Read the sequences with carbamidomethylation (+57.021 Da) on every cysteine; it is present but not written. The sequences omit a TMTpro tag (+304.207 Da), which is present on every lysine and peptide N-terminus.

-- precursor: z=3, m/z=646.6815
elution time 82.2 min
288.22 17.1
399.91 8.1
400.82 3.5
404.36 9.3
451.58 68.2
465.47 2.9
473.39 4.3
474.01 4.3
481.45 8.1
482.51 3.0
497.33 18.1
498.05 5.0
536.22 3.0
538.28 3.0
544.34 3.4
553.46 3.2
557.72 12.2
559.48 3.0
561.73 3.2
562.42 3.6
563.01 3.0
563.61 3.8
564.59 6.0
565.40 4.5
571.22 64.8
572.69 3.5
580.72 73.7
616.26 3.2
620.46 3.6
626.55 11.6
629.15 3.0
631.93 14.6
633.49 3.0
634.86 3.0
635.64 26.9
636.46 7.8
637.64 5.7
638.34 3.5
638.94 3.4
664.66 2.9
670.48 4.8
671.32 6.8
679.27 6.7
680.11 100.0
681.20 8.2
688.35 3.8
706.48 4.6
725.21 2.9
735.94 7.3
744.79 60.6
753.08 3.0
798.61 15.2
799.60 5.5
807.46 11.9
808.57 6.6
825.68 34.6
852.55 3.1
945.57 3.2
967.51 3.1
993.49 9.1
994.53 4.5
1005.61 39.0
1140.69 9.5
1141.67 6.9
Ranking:
1. CATSTPAFFAEK, probability 99%
Mods: only the fixed ones; Elemental formula: C75[13C]14H138N16[15N]4O25S; Theoretical neutral mass: 1937.0214 Da; Bonds covered: 6 of 11; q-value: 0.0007; Source protein: Annexin A1 (Anxa1, P10107); Protein positions: 270-281; Organism: Mus musculus; Precursor neutral mass: 1937.023 Da
Identified fragments: 680.11: b10^2, 580.72: y2, 451.58: y1, 571.22: b8^2, 744.79: b11^2, 825.68: b5, 635.64: b9-H2O^2, 497.33: b7^2, 798.61: y4, 557.72: y7^2, 807.46: b5-H2O, 1140.69: b8, 993.49: b7, 399.91: y4^2, 1141.67: b8+i, 808.57: b5-H2O+i, 799.60: y4+i, 706.48: b4-H2O, 994.53: b7+i, 945.57: y5, 465.47: b1

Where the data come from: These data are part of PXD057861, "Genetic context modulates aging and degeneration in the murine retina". The material is from Mus musculus. Proteomics part of a multi-omics study of retinal aging across nine genetically diverse mouse strains (C57BL/6J, 129S1/SvImJ, NZO/HlLtJ, WSB/EiJ, CAST/EiJ, PWK/PhJ, NOD/ShiLtJ, A/J, BALB/cJ) at 4, 12 and 18+ months in both sexes. Retinal samples were randomized into TMTpro 16-plex multiplexes with a pooled carrier channel, so each run mixes strains and ages. The sample: material: retina; mixed conditions: nine mouse strains at 4, 12 and 18 months, both sexes, plus pooled carrier channel. Digestion enzyme: trypsin. How were the spectra acquired? On Orbitrap Eclipse, using CID. Fragment tolerance: 0.5 m/z.